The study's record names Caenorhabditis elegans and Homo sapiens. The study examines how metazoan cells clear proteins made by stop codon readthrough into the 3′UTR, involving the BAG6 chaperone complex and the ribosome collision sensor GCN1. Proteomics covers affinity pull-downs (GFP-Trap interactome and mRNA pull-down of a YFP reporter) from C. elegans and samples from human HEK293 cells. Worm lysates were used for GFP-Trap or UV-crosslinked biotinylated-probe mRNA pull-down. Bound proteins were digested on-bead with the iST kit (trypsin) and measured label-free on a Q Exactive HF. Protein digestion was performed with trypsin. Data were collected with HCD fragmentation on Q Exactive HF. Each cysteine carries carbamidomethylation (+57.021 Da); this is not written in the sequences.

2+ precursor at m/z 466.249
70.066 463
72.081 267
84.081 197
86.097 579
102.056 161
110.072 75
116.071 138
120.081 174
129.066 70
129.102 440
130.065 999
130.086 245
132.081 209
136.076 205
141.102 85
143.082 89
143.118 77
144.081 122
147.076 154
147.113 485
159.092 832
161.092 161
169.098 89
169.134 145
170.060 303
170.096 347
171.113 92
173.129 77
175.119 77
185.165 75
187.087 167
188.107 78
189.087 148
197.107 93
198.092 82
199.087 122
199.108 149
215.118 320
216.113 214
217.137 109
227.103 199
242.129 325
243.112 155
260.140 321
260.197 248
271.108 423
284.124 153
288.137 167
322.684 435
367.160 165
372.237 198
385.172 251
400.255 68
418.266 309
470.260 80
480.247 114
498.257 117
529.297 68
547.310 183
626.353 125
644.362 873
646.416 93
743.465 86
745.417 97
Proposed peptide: WTPEGTLK (high)
Mods: none
Calculated mass: 930.4811 Da
Intensity explained: 48%
Bonds covered: 6 of 7
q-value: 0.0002
Species: Caenorhabditis elegans
Neutral mass: 930.483 Da
Stretches of unproven order: G5-T6
Matched peaks:
70.066 463 (Imm-P)
72.081 267 (unassigned)
84.081 197 (Imm-K-17)
86.097 579 (Imm-L/I)
102.056 161 (Imm-E)
110.072 75 (unassigned)
116.071 138 (unassigned)
120.081 174 (unassigned)
129.066 70 (unassigned)
129.102 440 (y1-18)
130.065 999 (unassigned)
130.086 245 (y1-17)
132.081 209 (unassigned)
136.076 205 (unassigned)
141.102 85 (unassigned)
143.082 89 (unassigned)
143.118 77 (unassigned)
144.081 122 (unassigned)
147.076 154 (unassigned)
147.113 485 (y1)
159.092 832 (Imm-W)
161.092 161 (unassigned)
169.098 89 (unassigned)
169.134 145 (unassigned)
170.060 303 (unassigned)
170.096 347 (unassigned)
171.113 92 (unassigned)
173.129 77 (unassigned)
175.119 77 (unassigned)
185.165 75 (unassigned)
187.087 167 (unassigned)
188.107 78 (unassigned)
189.087 148 (unassigned)
197.107 93 (unassigned)
198.092 82 (unassigned)
199.087 122 (unassigned)
199.108 149 (unassigned)
215.118 320 (unassigned)
216.113 214 (unassigned)
217.137 109 (unassigned)
227.103 199 (unassigned)
242.129 325 (unassigned)
243.112 155 (unassigned)
260.140 321 (a2)
260.197 248 (y2)
271.108 423 (unassigned)
284.124 153 (internal PEG)
288.137 167 (b2)
322.684 435 (y6^2)
367.160 165 (unassigned)
372.237 198 (unassigned)
385.172 251 (internal TPEG)
400.255 68 (y4-18)
418.266 309 (y4)
470.260 80 (unassigned)
480.247 114 (unassigned)
498.257 117 (internal PEGTL)
529.297 68 (y5-18)
547.310 183 (y5)
626.353 125 (y6-18)
644.362 873 (y6)
646.416 93 (unassigned)
743.465 86 (unassigned)
745.417 97 (y7)